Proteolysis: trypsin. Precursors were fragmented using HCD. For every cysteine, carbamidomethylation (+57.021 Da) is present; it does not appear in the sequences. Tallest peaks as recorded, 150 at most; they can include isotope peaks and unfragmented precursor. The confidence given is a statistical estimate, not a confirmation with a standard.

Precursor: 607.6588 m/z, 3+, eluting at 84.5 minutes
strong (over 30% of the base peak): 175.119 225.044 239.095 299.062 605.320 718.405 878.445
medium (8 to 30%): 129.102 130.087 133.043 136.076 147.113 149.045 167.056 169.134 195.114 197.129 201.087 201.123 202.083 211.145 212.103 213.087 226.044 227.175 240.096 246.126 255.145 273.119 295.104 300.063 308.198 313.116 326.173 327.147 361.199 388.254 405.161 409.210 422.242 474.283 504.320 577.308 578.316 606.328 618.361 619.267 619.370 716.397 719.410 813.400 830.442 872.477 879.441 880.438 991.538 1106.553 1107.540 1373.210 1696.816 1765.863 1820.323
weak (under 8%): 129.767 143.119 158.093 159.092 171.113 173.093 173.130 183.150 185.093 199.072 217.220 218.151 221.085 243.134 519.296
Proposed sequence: NPPLPVPDICLMLWR - 0.99
Theoretical neutral mass: 1819.9477 Da; Matched intensity: 40%; Bond coverage: 12 of 14; Order taken from the database: N1-P2, P3-L4
Fragment assignments: imm C(cam) = 133.043 | y1-17 = 158.093 | imm W = 159.092 | y1 = 175.119 | b2 = 212.103 | internal-PPL = 308.198 | internal-PDI = 326.173 | y2 = 361.199 | internal-CLM = 405.161 | internal-PVPD = 409.210 | b4 = 422.242 | y3 = 474.283 | internal-PPLPV = 504.320 | b5 = 519.296 | y4 = 605.320 | y4 M+1 = 606.328 | b6 = 618.361 | b6 M+1 = 619.370 | y5 = 718.405 | y5 M+1 = 719.410 | b8 = 830.442 | y6 = 878.445 | y6 M+1 = 879.441 | y6 M+2 = 880.438 | y7 = 991.538 | y8 = 1106.553